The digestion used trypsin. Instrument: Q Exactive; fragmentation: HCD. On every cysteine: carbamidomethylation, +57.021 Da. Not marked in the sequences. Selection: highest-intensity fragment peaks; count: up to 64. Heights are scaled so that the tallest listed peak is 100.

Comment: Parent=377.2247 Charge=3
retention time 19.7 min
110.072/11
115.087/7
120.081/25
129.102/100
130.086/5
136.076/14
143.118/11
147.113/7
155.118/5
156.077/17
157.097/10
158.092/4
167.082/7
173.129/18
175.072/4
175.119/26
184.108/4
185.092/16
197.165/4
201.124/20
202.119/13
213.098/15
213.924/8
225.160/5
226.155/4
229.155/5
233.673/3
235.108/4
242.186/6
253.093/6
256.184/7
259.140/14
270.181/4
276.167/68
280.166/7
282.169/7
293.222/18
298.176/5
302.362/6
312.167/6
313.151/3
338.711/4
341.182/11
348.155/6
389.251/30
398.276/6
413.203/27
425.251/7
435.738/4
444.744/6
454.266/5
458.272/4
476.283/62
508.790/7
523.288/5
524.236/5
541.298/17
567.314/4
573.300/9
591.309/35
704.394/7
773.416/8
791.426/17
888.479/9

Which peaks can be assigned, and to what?
  175.119 y1
  276.167 y2
  389.251 y3
  476.283 y4
  591.309 y5
  704.394 y6
  791.426 y7
  888.479 y8
  444.744 y8 2+
  508.790 y9 2+
  242.186 b2
  270.181 b5 2+
  158.092 y1-NH3
  259.140 y2-NH3
  458.272 y4-H2O
  573.300 y5-H2O
  773.416 y7-H2O
  435.738 y8-H2O 2+
  225.160 b2-NH3
  280.166 internal-PSL-H2O
  298.176 internal-PSL
  413.203 internal-PSLD

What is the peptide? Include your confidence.
IKPSLDSITR
How sure: 99%